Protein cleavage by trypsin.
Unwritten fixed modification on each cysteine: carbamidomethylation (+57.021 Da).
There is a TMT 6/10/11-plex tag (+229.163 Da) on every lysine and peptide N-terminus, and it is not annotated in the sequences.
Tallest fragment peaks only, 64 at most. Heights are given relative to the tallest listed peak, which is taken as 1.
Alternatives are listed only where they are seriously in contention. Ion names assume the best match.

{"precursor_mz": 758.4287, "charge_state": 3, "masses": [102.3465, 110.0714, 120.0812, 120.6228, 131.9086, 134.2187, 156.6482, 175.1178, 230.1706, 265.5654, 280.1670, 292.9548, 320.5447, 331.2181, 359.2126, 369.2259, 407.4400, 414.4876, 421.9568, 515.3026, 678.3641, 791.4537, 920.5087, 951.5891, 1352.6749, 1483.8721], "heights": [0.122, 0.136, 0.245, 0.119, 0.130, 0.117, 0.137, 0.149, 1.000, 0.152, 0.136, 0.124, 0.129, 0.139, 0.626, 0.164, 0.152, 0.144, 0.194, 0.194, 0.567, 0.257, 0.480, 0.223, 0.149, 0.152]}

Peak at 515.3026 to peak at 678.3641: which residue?
The peaks are 163.0615 apart, matching tyrosine (Y) with residue mass 163.0633.

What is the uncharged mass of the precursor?
2272.264 Da, where the mass equals 3 times (m/z − 1.00728).

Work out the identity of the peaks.
mz,ion
175.1178,y1
369.2259,y3
951.5891,y6
359.2126,b1
515.3026,b3
678.3641,b4
791.4537,b5
920.5087,b6
331.2181,a1
120.0812,F immonium
230.1706,intact tag

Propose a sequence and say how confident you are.
EVGYLEFTGPPQKPPR
Certainty: 99%
Competing matches: none

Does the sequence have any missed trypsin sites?
No missed sites.